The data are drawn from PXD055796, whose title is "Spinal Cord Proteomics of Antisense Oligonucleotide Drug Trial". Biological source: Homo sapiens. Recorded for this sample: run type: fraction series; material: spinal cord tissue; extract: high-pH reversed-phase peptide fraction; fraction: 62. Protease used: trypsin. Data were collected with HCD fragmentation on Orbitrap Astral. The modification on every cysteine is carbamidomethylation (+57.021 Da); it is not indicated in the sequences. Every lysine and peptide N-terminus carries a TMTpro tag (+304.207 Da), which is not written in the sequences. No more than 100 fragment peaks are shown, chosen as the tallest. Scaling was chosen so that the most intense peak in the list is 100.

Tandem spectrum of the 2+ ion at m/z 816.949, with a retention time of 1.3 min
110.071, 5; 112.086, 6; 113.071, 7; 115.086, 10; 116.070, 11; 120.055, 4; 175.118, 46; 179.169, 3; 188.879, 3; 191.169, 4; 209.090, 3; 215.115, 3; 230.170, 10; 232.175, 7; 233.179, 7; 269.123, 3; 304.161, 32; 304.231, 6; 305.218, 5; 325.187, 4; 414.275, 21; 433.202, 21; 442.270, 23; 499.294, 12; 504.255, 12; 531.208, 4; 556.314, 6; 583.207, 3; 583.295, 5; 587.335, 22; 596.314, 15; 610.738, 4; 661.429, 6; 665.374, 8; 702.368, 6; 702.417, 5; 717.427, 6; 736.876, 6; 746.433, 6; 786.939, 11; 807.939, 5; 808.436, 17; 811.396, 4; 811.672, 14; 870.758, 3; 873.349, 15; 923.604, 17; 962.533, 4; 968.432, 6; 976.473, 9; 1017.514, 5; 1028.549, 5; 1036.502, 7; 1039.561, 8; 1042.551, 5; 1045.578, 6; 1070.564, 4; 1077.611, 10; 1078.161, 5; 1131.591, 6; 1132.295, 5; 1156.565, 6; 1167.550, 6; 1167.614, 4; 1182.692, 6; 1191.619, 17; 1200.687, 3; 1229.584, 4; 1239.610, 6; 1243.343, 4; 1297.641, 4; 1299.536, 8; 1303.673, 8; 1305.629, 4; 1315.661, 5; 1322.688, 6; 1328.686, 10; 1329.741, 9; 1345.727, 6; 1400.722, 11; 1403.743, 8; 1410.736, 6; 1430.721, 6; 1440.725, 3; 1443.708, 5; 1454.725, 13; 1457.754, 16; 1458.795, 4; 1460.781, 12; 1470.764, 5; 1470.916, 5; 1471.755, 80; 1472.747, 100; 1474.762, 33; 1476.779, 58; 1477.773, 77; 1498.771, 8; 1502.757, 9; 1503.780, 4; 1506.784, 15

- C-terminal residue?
  Arginine, R.

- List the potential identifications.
  HGGPKDEER (99%)

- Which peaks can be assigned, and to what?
  immonium H	110.071
immonium R-NH3	112.086
y1	175.118
y2	304.161
a1	414.275
y3	433.202
b1	442.270
b2	499.294
y4-NH3	531.208
b3	556.314
y8^2	596.314
b7^2	665.374
parent-H2O^2	807.939
parent-NH3^2	808.436
y5-H2O	962.533
b6-H2O	1182.692
y8	1191.619
b6	1200.687
b7	1329.741
b8	1458.795